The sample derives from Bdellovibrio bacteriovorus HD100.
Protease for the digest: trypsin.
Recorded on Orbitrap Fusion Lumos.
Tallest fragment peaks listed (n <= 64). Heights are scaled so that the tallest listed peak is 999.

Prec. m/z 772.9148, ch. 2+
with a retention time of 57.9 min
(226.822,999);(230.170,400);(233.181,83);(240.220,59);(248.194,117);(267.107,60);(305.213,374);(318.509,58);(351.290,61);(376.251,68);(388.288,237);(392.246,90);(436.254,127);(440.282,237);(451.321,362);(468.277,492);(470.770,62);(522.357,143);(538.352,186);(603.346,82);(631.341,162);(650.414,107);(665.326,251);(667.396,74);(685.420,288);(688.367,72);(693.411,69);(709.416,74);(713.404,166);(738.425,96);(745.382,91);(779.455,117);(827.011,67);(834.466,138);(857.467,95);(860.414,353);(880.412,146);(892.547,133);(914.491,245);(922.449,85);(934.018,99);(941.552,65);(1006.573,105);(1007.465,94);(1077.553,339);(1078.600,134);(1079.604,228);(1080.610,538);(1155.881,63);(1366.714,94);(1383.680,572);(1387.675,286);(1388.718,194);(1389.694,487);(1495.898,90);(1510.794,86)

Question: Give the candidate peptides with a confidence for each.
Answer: [+304.2071]-YYGGDFSK[+304.2071], almost certain

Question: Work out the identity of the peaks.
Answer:
451.321,y1
538.352,y2
685.420,y3
857.467,y5
914.491,y6
1077.553,y7
468.277,b1
631.341,b2
688.367,b3
745.382,b4
860.414,b5
440.282,a1
603.346,a2
305.213,whole tag
Looks chimeric with: [+304.2071]-MNDSQLK[+304.2071]LEQAK[+304.2071] (3+), giving y2 522.357, y3 650.414, b3 665.326, y4 779.455, b5 880.412, y5 892.547